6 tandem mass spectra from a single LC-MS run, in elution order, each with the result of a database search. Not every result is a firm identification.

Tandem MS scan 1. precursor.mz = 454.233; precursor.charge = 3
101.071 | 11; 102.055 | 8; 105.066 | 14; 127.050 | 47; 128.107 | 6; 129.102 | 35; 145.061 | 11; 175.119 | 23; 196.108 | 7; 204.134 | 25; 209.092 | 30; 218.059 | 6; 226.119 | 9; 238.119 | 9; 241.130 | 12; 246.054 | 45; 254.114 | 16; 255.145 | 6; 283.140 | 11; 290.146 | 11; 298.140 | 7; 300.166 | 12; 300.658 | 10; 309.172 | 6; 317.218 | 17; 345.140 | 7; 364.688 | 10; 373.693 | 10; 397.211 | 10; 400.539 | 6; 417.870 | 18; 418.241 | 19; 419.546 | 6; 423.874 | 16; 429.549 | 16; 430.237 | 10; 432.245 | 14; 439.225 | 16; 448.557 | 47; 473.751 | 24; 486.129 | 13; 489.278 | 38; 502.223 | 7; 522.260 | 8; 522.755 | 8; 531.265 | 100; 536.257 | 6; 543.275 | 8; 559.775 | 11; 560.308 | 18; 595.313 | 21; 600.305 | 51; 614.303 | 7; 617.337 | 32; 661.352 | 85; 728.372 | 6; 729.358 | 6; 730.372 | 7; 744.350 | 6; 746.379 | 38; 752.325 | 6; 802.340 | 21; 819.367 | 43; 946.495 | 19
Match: [Carbamidomethyl]-NKDSIEQAKDR
Confidence: tentative, 60%
Could also be: NK[Carbamidomethyl]DSIEQAKDR (speculative, 20%); something unlisted (speculative, 20%)
Interpreted peaks under the best match: 175.119 (y1 +R), 290.146 (y2 +D), 418.241 (y3 +K), 489.278 (y4 +A), 617.337 (y5 +Q), 309.172 (y5^2+), 746.379 (y6 +E), 373.693 (y6^2+), 430.237 (y7^2+ +I), 946.495 (y8 +S), 473.751 (y8^2+), 531.265 (y9^2+ +D), 595.313 (y10^2+ +K), 397.211 (y10^3+), 300.166 (b2 +[Carbamidomethyl]-NK), 502.223 (b4 +DS), 744.350 (b6 +IE), 600.305 (y5-NH3), 300.658 (y5-NH3^2+), 728.372 (y6-H2O), 729.358 (y6-NH3), 364.688 (y6-H2O^2+), 522.260 (y9-H2O^2+), 522.755 (y9-NH3^2+), 283.140 (b2-NH3), 448.557 (parent-NH3^3+), 101.071 (Q immonium), 102.055 (E immonium)

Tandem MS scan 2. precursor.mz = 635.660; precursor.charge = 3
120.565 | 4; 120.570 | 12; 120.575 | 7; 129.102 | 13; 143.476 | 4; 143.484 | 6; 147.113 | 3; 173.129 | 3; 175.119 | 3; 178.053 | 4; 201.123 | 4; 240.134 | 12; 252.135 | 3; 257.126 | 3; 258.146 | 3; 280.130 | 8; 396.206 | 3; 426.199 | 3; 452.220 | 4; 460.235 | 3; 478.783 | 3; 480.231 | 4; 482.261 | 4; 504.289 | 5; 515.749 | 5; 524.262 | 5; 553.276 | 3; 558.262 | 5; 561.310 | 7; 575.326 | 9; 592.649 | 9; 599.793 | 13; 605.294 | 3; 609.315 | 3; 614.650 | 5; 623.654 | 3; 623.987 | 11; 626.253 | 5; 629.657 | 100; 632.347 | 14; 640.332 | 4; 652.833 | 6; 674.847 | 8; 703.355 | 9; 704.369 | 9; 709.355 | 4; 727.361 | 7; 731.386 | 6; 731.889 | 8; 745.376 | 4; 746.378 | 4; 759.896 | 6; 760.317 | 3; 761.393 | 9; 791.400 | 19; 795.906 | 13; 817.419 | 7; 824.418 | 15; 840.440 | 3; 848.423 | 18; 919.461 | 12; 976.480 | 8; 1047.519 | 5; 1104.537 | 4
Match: unassigned

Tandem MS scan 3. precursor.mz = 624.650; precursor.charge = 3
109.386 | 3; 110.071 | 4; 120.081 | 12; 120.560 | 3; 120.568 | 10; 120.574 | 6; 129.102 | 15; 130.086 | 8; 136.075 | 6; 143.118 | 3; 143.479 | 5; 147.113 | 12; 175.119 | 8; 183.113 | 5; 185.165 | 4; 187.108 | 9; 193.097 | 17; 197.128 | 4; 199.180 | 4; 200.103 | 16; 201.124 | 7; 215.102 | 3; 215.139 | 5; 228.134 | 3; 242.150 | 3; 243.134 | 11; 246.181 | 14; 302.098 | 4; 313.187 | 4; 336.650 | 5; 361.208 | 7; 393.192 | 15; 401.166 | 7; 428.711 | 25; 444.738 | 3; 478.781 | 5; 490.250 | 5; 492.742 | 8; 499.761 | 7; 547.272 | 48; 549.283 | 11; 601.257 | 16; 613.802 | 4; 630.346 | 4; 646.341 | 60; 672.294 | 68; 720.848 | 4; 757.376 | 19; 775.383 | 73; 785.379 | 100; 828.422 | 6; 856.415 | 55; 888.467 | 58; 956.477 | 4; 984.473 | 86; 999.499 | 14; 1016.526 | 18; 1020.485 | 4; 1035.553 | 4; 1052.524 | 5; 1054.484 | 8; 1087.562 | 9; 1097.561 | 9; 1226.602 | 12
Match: [Acetyl]-RSEADALAQLEVGEDVK
Confidence: speculative, 30%
Could also be: something unlisted (fair, 70%)
Interpreted peaks: 147.113 (y1 +K), 246.181 (y2 +V), 361.208 (y3 +D), 490.250 (y4 +E), 547.272 (y5 +G), 646.341 (y6 +V), 775.383 (y7 +E), 888.467 (y8 +L), 444.738 (y8^2+), 1016.526 (y9 +Q), 1087.562 (y10 +A), 601.257 (b5), 672.294 (b6 +A), 336.650 (b6^2+), 785.379 (b7 +L), 393.192 (b7^2+), 856.415 (b8 +A), 428.711 (b8^2+), 984.473 (b9 +Q), 492.742 (b9^2+), 1097.561 (b10 +L), 549.283 (b10^2+), 1226.602 (b11 +E), 613.802 (b11^2+), 129.102 (y1-H2O), 130.086 (y1-NH3), 757.376 (y7-H2O), 999.499 (y9-NH3), 499.761 (y9-H2O^2+), 828.422 (a8), 956.477 (a9), 187.108 (int(DV-CO)), 200.103 (int(AQ)), 215.102 (int(DV)), 215.139 (int(LE-CO)), 242.150 (int(QL)), 243.134 (int(LE)), 302.098 (int(GED)), 313.187 (int(LAQ)), 401.166 (int(VGED))

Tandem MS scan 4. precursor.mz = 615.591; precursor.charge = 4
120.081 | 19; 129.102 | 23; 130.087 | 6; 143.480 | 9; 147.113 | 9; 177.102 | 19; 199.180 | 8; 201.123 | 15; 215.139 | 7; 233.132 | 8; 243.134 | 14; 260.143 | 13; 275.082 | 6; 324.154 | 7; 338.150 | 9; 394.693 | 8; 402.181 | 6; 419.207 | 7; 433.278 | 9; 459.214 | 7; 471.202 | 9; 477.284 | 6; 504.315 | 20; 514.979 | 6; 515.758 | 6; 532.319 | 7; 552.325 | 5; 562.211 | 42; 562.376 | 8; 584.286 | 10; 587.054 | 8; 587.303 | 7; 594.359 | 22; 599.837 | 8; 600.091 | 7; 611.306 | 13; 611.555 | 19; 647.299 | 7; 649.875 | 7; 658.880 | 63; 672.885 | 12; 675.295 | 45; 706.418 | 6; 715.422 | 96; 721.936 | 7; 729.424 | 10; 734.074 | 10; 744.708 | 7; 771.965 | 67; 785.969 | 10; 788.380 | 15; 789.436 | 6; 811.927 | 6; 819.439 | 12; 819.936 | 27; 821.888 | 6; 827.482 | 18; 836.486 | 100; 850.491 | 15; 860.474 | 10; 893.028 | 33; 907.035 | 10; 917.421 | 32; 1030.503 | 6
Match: [Carbamyl]-MINC[Carbamidomethyl]LLELLELRVDTVAGTKK
Confidence: fair, 75%
Could also be: something unlisted (speculative, 25%)
Interpreted peaks: 147.113 (y1 +K), 433.278 (y4 +GTK), 504.315 (y5 +A), 594.359 (y11^2+), 658.880 (y12^2+ +E), 715.422 (y13^2+ +L), 477.284 (y13^3+), 771.965 (y14^2+ +L), 514.979 (y14^3+), 836.486 (y15^2+ +E), 893.028 (y16^2+ +L), 402.181 (b3 +[Carbamyl]-MIN), 562.211 (b4 +C[Carbamidomethyl]), 675.295 (b5 +L), 788.380 (b6 +L), 917.421 (b7 +E), 1030.503 (b8 +L), 129.102 (y1-H2O), 130.087 (y1-NH3), 649.875 (y12-H2O^2+), 706.418 (y13-H2O^2+), 827.482 (y15-H2O^2+), 260.143 (a2), 647.299 (a5), 201.123 (int(TV)), 215.139 (int(LE-CO)), 243.134 (int(LE)), 275.082 (int(NC[Carbamidomethyl]))

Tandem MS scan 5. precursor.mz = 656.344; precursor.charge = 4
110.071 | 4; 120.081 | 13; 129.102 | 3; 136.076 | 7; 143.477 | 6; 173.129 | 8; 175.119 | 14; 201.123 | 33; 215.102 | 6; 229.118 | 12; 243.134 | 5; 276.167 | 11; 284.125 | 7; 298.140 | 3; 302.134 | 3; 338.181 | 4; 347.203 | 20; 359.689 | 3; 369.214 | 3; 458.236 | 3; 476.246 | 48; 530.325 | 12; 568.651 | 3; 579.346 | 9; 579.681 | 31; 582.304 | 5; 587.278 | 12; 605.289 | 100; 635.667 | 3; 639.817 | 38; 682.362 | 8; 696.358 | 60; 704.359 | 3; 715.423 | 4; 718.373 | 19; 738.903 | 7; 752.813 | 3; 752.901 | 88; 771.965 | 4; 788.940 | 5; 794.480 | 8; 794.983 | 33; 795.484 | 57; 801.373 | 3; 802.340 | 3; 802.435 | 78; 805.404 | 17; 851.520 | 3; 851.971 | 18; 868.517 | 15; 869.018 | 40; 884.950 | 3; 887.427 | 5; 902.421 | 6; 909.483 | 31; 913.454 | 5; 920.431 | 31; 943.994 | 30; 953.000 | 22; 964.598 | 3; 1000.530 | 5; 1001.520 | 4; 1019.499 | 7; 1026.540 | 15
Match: RE[Carbamidomethyl]FYFLIHDILVVDSLEEATR
Confidence: tentative, 45%
Could also be: [Carbamidomethyl]-REFYFLIHDILVVDSLEEATR (speculative, 5%); something unlisted (tentative, 50%)
Interpreted peaks under the best match: 175.119 (y1 +R), 276.167 (y2 +T), 347.203 (y3 +A), 476.246 (y4 +E), 605.289 (y5 +E), 718.373 (y6 +L), 359.689 (y6^2+), 805.404 (y7 +S), 920.431 (y8 +D), 1019.499 (y9 +V), 913.454 (b6), 1026.540 (b7 +I), 582.304 (b8^2+ +H), 639.817 (b9^2+ +D), 696.358 (b10^2+ +I), 752.901 (b11^2+ +L), 802.435 (b12^2+ +V), 851.971 (b13^2+ +V), 909.483 (b14^2+ +D), 953.000 (b15^2+ +S), 635.667 (b15^3+), 458.236 (y4-H2O), 587.278 (y5-H2O), 902.421 (y8-H2O), 943.994 (b15-H2O^2+), 1000.530 (b16-H2O^2+), 173.129 (int(SL-CO)), 201.123 (int(SL)), 215.102 (int(VD)), 229.118 (int(DI)), 243.134 (int(LE)), 284.125 (int(VDS-H2O)), 302.134 (int(VDS)), 110.071 (H immonium), 120.081 (F immonium), 136.076 (Y immonium)

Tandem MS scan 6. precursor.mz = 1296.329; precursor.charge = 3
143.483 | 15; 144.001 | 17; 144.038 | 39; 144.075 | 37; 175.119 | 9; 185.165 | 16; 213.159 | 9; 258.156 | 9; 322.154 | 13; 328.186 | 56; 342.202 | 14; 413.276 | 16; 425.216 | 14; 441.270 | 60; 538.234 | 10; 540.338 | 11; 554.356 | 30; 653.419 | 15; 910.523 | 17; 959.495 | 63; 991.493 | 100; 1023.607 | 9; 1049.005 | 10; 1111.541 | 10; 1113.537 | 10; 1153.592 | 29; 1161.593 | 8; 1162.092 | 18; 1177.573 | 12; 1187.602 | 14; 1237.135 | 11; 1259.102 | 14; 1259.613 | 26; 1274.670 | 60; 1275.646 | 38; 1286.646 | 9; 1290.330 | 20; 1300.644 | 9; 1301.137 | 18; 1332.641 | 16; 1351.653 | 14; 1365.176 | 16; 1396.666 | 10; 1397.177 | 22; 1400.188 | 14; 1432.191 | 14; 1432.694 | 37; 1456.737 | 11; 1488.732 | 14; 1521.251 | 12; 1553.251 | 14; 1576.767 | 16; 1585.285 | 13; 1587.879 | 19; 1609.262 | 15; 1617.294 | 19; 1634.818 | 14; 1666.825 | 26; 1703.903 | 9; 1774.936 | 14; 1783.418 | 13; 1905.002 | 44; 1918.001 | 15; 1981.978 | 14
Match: VIDLIVQELAQFYKEDPNALFTLFNDRIEEM[Oxidation]R selected as M+1
Confidence: firm, 99%
Species: Caenorhabditis elegans
Interpreted peaks: 175.119 (y1 +R), 322.154 (y2 +M[Oxidation]), 425.216 (y6^2+), 1981.978 (y16), 991.493 (y16^2+), 1049.005 (y17^2+ +D), 1113.537 (y18^2+ +E), 1177.573 (y19^2+ +K), 1259.102 (y20^2+ +Y), 1332.641 (y21^2+ +F), 1396.666 (y22^2+ +Q), 1432.191 (y23^2+ +A), 1488.732 (y24^2+ +L), 1553.251 (y25^2+ +E), 1617.294 (y26^2+ +Q), 1666.825 (y27^2+ +V), 213.159 (b2 +VI), 328.186 (b3 +D), 441.270 (b4 +L), 554.356 (b5 +I), 653.419 (b6 +V), 910.523 (b8 +QE), 1023.607 (b9 +L), 1905.002 (b16), 1274.670 (b22^2+), 258.156 (y2-CH4SO), 959.495 (y16-CH4SO^2+), 1300.644 (y21-CH4SO^2+), 1400.188 (y23-CH4SO^2+), 1456.737 (y24-CH4SO^2+), 1521.251 (y25-CH4SO^2+), 1585.285 (y26-CH4SO^2+), 1634.818 (y27-CH4SO^2+), 185.165 (a2), 413.276 (a4), 1290.330 (parent-NH3^3+), 342.202 (int(IDL)), 1259.613 (y20^2+ iso1), 1301.137 (y21-CH4SO^2+ iso1), 1397.177 (y22^2+ iso1), 1432.694 (y23^2+ iso1)

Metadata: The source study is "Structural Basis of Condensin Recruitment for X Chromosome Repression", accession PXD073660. The sample was prepared from Caenorhabditis elegans. The sample: treatment: BS3 cross-linking; dose: 0.5 mM BS3; extract: in-gel trypsin digest of cross-linked bands. The proteins had been digested by trypsin. Acquisition instrument: Orbitrap Ascend.